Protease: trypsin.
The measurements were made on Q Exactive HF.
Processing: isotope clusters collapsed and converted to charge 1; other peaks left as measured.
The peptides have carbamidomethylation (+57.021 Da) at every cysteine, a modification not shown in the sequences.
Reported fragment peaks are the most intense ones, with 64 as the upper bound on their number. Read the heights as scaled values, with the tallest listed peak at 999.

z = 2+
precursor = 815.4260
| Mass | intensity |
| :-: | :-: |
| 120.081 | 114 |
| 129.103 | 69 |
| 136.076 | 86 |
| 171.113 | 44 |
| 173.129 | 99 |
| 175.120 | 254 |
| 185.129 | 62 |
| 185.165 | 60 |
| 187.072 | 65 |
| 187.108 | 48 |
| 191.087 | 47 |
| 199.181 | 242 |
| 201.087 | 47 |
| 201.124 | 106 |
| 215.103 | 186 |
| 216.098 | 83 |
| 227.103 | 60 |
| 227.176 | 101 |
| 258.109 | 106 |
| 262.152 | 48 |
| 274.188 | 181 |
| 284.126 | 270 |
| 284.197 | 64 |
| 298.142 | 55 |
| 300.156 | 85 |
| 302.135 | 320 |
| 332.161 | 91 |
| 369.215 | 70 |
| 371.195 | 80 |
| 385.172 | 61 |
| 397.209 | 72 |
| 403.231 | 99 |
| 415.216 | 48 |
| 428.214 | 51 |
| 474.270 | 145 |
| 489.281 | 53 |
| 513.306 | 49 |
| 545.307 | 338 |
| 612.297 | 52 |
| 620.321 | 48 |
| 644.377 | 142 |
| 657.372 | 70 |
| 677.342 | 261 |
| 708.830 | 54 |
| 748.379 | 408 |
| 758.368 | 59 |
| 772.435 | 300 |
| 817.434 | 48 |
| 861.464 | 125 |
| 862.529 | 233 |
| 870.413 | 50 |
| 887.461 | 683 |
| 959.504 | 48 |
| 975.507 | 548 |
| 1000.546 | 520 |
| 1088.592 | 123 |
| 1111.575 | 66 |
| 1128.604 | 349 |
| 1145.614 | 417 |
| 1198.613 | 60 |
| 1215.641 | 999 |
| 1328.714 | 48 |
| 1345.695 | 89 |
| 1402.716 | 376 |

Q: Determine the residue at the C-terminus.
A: It is arginine (R).

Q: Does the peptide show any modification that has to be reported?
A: No, none to report.

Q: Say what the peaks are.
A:
m/z 175.12: y1 +R
m/z 274.19: y2 +V
m/z 403.23: y3 +E
m/z 474.27: y4 +A
m/z 545.31: y5 +A
m/z 644.38: y6 +V
m/z 772.44: y7 +Q
m/z 887.46: y8 +D
m/z 1000.55: y9 +L
m/z 1128.60: y10 +Q
m/z 1215.64: y11 +S
m/z 1328.71: y12 +L
m/z 215.10: b2 +VD
m/z 302.14: b3 +S
m/z 415.22: b4 +L
m/z 1111.58: y10-17
m/z 1198.61: y11-17
m/z 284.13: b3-18
m/z 397.21: b4-18
m/z 612.30: b6-18
m/z 187.11: a2
m/z 171.11: internal-VA
m/z 173.13: internal-SL-28
m/z 201.09: internal-AE
m/z 201.12: internal-SL
m/z 216.10: internal-SQ
m/z 300.16: internal-AEV
m/z 371.20: internal-VAAE

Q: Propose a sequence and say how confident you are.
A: {"VDSLSQLDQVAAEVR": "confident"}

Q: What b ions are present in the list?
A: b2, b3 and b4.

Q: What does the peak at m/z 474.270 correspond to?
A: m/z 474.270 corresponds to y4, i.e. the last 4 residues (AEVR), charge 1+.